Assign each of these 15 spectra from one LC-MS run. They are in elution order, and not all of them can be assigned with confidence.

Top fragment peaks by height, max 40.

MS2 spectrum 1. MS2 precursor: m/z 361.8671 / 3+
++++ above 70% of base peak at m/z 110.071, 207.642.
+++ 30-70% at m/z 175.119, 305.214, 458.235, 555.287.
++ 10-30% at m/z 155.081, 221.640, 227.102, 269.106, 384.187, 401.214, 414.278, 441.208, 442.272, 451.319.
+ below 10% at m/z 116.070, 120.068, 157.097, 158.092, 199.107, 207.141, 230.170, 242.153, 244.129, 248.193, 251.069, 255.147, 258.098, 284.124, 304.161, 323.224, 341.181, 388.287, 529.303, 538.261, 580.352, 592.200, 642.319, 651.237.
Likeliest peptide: (+304.21)-HSPGPER
Probability correct: 99%
Mods: a TMTpro tag on the N-terminus
Cleavages seen: 6 of 6
Order not fixed by the main ion series: none
What each peak is:
110.071	Imm-H
155.081	internal PG
158.092	y1-17
175.119	y1
199.107	internal PE-28
221.640	b1(2+)
227.102	internal PE
284.124	internal GPE
304.161	y2
305.214	whole tag
384.187	y3-17
401.214	y3
414.278	a1
441.208	y4-17
442.272	b1
458.235	y4
529.303	b2
538.261	y5-17
555.287	y5
642.319	y6

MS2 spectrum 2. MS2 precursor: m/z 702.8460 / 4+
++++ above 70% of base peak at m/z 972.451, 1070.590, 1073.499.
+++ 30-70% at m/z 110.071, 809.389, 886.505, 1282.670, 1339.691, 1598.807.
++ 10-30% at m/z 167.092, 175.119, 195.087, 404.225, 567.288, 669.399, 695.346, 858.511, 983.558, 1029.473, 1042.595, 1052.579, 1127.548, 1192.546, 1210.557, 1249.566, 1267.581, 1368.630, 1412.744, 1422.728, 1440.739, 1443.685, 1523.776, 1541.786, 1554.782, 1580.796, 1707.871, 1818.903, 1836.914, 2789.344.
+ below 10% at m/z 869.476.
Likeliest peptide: (+304.21)-RPGAAEPSPDGTTGHTYNQYTQR
Probability correct: 99%
Mods: a TMTpro tag on the N-terminus
Cleavages seen: 15 of 22
Protein: Fibronectin (Fn1, P11276)
Protein positions: 2425-2447
Species: Mus musculus
Order not fixed by the main ion series: R1-E6, P9-D10, T21-Q22
What each peak is:
110.071	Imm-H
167.092	internal GH-28
175.119	y1
195.087	internal GH
404.225	y3
567.288	y4
669.399	b4-17
695.346	y5
809.389	y6
858.511	a6
869.476	b6-17
886.505	b6
972.451	y7
983.558	b7
1042.595	a8
1052.579	b8-18
1070.590	b8
1073.499	y8
1192.546	y9-18
1210.557	y9
1249.566	y10-18
1267.581	y10
1282.670	b10
1339.691	b11
1368.630	y11
1412.744	a12
1422.728	b12-18
1440.739	b12
1523.776	b13-18
1541.786	b13
1580.796	b14-18
1598.807	b14
1818.903	b16-18
1836.914	b16

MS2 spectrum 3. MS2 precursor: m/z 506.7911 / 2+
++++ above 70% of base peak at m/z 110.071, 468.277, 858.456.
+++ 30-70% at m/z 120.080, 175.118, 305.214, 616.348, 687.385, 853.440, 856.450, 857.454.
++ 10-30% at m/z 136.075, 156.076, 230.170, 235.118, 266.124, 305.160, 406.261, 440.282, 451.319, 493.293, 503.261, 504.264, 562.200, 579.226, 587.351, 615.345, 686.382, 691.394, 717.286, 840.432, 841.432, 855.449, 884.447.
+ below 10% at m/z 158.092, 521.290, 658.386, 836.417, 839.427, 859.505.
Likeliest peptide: unassigned

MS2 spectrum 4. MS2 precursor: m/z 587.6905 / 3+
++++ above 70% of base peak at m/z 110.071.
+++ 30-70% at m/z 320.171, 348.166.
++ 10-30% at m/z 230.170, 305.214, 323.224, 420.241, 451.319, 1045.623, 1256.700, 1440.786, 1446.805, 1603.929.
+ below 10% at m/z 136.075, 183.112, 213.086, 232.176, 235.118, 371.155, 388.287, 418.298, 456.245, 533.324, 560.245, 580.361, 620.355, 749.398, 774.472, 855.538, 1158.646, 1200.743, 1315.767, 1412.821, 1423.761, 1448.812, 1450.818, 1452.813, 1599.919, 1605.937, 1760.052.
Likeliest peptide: (+304.21)-DISEK(+304.21)EK(+304.21)
Probability correct: 45%
Close rivals: (+304.21)-DLSEK(+304.21)EK(+304.21) (45%)
Mass alone cannot separate the I and L versions.
What each peak is (top candidate):
305.214	whole tag
420.241	b1
451.319	y1
533.324	b2
580.361	y2
620.355	b3
749.398	b4

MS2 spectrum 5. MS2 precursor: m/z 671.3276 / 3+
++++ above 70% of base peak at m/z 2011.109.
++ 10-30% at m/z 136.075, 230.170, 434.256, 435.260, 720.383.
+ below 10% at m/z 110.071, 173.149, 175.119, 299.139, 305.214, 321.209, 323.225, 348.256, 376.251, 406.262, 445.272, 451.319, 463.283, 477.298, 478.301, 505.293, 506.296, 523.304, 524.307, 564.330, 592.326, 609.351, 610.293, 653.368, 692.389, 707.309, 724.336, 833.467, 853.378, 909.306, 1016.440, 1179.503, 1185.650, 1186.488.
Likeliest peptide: (+304.21)-ASEQIYYENSQGYR
Probability correct: 99%
Mods: a TMTpro tag on the N-terminus
Cleavages seen: 10 of 13
Protein: Anthrax toxin receptor 1 (Antxr1, Q9CZ52)
Protein positions: 125-138
Species: Mus musculus
Order not fixed by the main ion series: S10-Y13
What each peak is:
136.075	Imm-Y
175.119	y1
305.214	whole tag
348.256	a1
376.251	b1
445.272	b2-18
463.283	b2
564.330	a3
592.326	b3
610.293	y5
692.389	a4
707.309	y6-17
720.383	b4
724.336	y6
833.467	b5
853.378	y7
1016.440	y8
1179.503	y9

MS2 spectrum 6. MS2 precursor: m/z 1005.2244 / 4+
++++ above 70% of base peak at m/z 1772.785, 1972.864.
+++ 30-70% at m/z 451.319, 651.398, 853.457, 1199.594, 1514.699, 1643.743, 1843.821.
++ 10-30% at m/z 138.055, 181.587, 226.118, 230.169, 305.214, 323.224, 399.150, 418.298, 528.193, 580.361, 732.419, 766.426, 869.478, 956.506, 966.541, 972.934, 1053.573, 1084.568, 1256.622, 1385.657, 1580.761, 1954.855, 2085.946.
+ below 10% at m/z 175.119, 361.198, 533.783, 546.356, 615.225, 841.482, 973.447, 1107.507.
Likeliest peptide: (+304.21)-LQGEHSQNGEEEEAEIQPQPDGEESISDAEK(+304.21)
Probability correct: 90%
Mods: a TMTpro tag on the N-terminus and a TMTpro tag on K31
Cleavages seen: 14 of 30
Protein: RILP-like protein 1 (Rilpl1, Q9JJC6)
Protein positions: 254-284
Species: Mus musculus
Order not fixed by the main ion series: G3-E4, N8-Q19, P20-E24
What each peak is:
226.118	internal QP
305.214	whole tag
399.150	internal PDGE
418.298	b1
451.319	y1
528.193	internal PDGEE
533.783	b7-18(2+)
546.356	b2
580.361	y2
615.225	internal PDGEES
651.398	y3
732.419	b4
766.426	y4
841.482	a5
853.457	y5
869.478	b5
956.506	b6
966.541	y6
1053.573	y7
1084.568	b7
1580.761	y12
1643.743	y27(2+)
1954.855	b15-17

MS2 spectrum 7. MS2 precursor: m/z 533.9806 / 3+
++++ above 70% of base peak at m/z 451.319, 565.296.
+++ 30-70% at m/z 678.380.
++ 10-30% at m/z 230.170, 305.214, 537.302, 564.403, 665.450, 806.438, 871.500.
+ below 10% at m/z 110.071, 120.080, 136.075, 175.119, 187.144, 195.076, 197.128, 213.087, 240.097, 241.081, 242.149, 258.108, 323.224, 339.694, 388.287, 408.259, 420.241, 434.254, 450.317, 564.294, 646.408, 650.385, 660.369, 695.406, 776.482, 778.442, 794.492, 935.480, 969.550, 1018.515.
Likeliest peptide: (+304.21)-MELQETIK(+304.21)
Probability correct: 99%
Mods: a TMTpro tag on the N-terminus and a TMTpro tag on K8
Cleavages seen: 6 of 7
Protein: NADH dehydrogenase [ubiquinone] 1 alpha subcomplex subunit 6 (Ndufa6, Q9CQZ5)
Protein positions: 91-98
Species: Mus musculus
Order not fixed by the main ion series: M1-E2
What each peak is:
240.097	internal QE-18
242.149	internal LQ
258.108	internal QE
305.214	whole tag
408.259	a1
451.319	y1
537.302	a2
564.403	y2
565.296	b2
650.385	a3
660.369	b3-18
665.450	y3
678.380	b3
776.482	y4-18
778.442	a4
794.492	y4
806.438	b4
935.480	b5
1018.515	b6-18

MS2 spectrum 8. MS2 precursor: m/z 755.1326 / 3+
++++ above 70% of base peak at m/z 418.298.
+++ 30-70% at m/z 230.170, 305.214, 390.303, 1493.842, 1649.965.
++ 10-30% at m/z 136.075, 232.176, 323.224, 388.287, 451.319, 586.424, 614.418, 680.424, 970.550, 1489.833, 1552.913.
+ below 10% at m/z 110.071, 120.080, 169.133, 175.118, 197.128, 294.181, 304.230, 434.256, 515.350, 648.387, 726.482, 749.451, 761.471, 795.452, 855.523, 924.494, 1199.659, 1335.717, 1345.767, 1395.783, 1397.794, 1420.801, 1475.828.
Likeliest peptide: (+304.21)-LPVPPVK(+304.21)EDTQK(+304.21)
Probability correct: 99%
Mods: a TMTpro tag on the N-terminus, a TMTpro tag on K7 and a TMTpro tag on K12
Cleavages seen: 8 of 11
Protein: MKI67 FHA domain-interacting nucleolar phosphoprotein (Nifk, Q91VE6)
Protein positions: 287-298
Species: Mus musculus
Order not fixed by the main ion series: P5-K7, T10-Q11
What each peak is:
169.133	internal PV-28
197.128	internal PV
294.181	internal PVP
305.214	whole tag
390.303	a1
418.298	b1
451.319	y1
515.350	b2
586.424	a3
614.418	b3
680.424	y3
726.482	internal PPVK(+304.21)
749.451	prec-17(3+)
795.452	y4
855.523	internal PPVK(+304.21)E
924.494	y5
970.550	internal PPVK(+304.21)ED
1552.913	y8
1649.965	y9

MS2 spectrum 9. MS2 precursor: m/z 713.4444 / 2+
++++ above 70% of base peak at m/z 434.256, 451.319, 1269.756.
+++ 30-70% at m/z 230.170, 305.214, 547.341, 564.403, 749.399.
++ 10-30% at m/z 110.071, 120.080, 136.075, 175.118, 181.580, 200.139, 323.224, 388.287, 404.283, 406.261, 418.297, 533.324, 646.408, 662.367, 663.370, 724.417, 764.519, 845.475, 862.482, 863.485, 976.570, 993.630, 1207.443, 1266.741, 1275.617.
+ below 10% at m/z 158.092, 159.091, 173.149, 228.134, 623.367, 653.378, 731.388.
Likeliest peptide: (+304.21)-EVESLIK(+304.21)
Probability correct: 80%
Close rivals: (+304.21)-EVESILK(+304.21) (5%)
Mass alone cannot separate the I and L versions.
What each peak is (top candidate):
305.214	whole tag
406.261	a1
434.256	b1
451.319	y1
533.324	b2
564.403	y2
662.367	b3
731.388	b4-18
749.399	b4
764.519	y4
862.482	b5

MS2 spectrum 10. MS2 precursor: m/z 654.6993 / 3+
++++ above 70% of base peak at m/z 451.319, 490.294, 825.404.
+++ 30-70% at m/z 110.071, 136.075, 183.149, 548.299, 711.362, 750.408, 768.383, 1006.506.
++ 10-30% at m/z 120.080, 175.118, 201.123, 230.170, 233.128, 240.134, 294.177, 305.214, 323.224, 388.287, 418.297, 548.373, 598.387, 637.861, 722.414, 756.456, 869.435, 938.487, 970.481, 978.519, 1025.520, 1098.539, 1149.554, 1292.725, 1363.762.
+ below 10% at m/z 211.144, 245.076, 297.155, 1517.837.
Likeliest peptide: (+304.21)-GQPYIDEVGTFK(+304.21)
Probability correct: 99%
Mods: a TMTpro tag on the N-terminus and a TMTpro tag on K12
Cleavages seen: 6 of 11
Protein: Myelin protein P0 (Mpz, A0A5F8MPM4)
Protein positions: 85-96
Species: Mus musculus
Order not fixed by the main ion series: G1-Q2, P3-Y4, I5-D6, E7-V8, G9-T10
What each peak is:
120.080	Imm-F
136.075	Imm-Y
305.214	whole tag
451.319	y1
490.294	b2
598.387	y2
722.414	a4
750.408	b4
756.456	y4
978.519	b6

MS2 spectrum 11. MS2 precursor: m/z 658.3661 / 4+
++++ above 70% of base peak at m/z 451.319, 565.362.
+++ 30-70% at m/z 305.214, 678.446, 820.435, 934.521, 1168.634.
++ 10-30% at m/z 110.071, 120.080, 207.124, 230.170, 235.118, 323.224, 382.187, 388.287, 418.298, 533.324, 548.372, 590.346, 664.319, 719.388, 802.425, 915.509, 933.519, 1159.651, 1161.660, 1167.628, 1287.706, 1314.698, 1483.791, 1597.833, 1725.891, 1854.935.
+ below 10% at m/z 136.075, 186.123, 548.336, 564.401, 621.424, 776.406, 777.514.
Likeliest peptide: (+304.21)-LDGETIPHFPANQEVLNK(+304.21)
Probability correct: 99%
Mods: a TMTpro tag on the N-terminus and a TMTpro tag on K18
Cleavages seen: 12 of 17
Protein: Adenylosuccinate synthetase isozyme 2 (Adss2, P46664)
Protein positions: 380-397
Species: Mus musculus
Order not fixed by the main ion series: P7-H8, P10-E14
What each peak is:
110.071	Imm-H
120.080	Imm-F
207.124	internal PH-28
235.118	internal PH
305.214	whole tag
382.187	internal PHF
418.298	b1
451.319	y1
533.324	b2
548.336	y2-17
565.362	y2
590.346	b3
664.319	internal PHFPAN
678.446	y3
719.388	b4
777.514	y4
802.425	b5-18
820.435	b5
915.509	b6-18
933.519	b6
1167.628	b8
1314.698	b9

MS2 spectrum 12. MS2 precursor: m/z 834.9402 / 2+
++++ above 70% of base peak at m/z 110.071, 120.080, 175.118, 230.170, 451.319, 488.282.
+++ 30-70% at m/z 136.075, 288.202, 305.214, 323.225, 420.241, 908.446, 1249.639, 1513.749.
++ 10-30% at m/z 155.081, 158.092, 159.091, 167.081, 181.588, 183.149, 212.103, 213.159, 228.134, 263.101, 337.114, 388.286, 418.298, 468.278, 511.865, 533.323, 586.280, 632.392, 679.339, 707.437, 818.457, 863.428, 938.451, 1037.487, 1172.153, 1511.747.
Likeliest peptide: (+304.21)-DLVEGFTDAEIR
Probability correct: 99%
Mods: a TMTpro tag on the N-terminus
Cleavages seen: 8 of 11
Protein: Chromodomain-helicase-DNA-binding protein 2 (Chd2, E9PZM4)
Protein positions: 1126-1137
Species: Mus musculus
Order not fixed by the main ion series: F6-D8, A9-E10
What each peak is:
120.080	Imm-F
158.092	y1-17
175.118	y1
213.159	internal LV
288.202	y2
305.214	whole tag
420.241	b1
488.282	y4
533.323	b2
586.280	y5-17
632.392	b3
818.457	b5
908.446	y8
1037.487	y9
1249.639	y11

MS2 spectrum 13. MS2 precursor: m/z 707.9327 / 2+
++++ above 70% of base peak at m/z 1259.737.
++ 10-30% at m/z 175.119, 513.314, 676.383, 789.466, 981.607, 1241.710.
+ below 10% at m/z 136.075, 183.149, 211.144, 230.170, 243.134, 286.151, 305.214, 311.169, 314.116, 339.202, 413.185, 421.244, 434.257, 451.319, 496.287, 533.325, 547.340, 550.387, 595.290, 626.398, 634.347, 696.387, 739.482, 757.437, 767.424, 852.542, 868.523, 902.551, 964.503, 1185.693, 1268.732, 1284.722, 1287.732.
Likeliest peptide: (+304.21)-EIEIIPLQR
Probability correct: 99%
Mods: a TMTpro tag on the N-terminus
Cleavages seen: 6 of 8
Protein: Inositol monophosphatase 1 (Impa1, O55023)
Protein positions: 265-273
Species: Mus musculus
Order not fixed by the main ion series: P6-Q8
What each peak is:
175.119	y1
286.151	y2-17
305.214	whole tag
339.202	internal PLQ
434.257	b1
496.287	y4-17
513.314	y4
547.340	b2
626.398	y5
676.383	b3
739.482	y6
789.466	b4
868.523	y7
902.551	b5
981.607	y8

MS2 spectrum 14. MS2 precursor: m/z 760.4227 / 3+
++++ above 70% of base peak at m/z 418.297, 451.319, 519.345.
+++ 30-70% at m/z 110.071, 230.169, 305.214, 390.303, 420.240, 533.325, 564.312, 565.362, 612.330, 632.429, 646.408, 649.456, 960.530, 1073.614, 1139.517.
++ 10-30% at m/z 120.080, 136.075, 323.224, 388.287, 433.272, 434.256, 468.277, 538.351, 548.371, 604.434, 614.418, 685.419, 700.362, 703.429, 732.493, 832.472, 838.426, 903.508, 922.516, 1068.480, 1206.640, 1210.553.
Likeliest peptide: (+304.21)-DILGEAGLHFDELNK(+304.21)
Probability correct: 99%
Mods: a TMTpro tag on the N-terminus and a TMTpro tag on K15
Cleavages seen: 11 of 14
Protein: Intraflagellar transport protein 20 homolog (Ift20, Q61025)
Protein positions: 4-18
Species: Mus musculus
Order not fixed by the main ion series: H9-F10, D11-L13
What each peak is:
110.071	Imm-H
120.080	Imm-F
305.214	whole tag
420.240	b1
451.319	y1
533.325	b2
565.362	y2
646.408	b3
685.419	b4-18
703.429	b4
832.472	b5
903.508	b6
922.516	y5
960.530	b7
1073.614	b8
1206.640	y7

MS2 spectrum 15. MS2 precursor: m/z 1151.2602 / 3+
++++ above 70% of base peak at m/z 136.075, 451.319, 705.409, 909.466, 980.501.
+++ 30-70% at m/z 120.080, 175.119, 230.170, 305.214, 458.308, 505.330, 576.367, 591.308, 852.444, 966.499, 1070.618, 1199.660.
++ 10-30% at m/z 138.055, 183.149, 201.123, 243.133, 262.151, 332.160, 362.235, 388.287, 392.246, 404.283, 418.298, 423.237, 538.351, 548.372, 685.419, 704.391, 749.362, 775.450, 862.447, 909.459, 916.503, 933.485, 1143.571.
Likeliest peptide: (+304.21)-SIAEM(+15.99)GAYVSLLEYNNIEGM(+15.99)ILLSELSR
Probability correct: 90%
Mods: a TMTpro tag on the N-terminus, oxidation on M5 and oxidation on M20
Cleavages seen: 12 of 27
Protein: Eukaryotic translation initiation factor 2 subunit 1 (Eif2s1, Q6ZWX6)
Protein positions: 26-53
Species: Mus musculus
Order not fixed by the main ion series: V9-L22, S24-L26
What each peak is:
136.075	Imm-Y
175.119	y1
201.123	internal SL
243.133	internal LE
262.151	y2
305.214	whole tag
392.246	b1
505.330	b2
548.372	a3
576.367	b3
591.308	y5
704.391	y6
705.409	b4
852.444	b5
909.466	b6
916.503	b7-64
980.501	b7
1070.618	y10-64
1143.571	b8
1199.660	y11-64

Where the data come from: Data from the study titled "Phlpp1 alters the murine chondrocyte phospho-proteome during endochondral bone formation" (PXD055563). The biological source of the sample is Mus musculus. Conditions of this sample: material: chondrocytes; extract: total protein (unenriched); fraction: 03. Digested with trypsin. Instrument of acquisition: Orbitrap Fusion Lumos.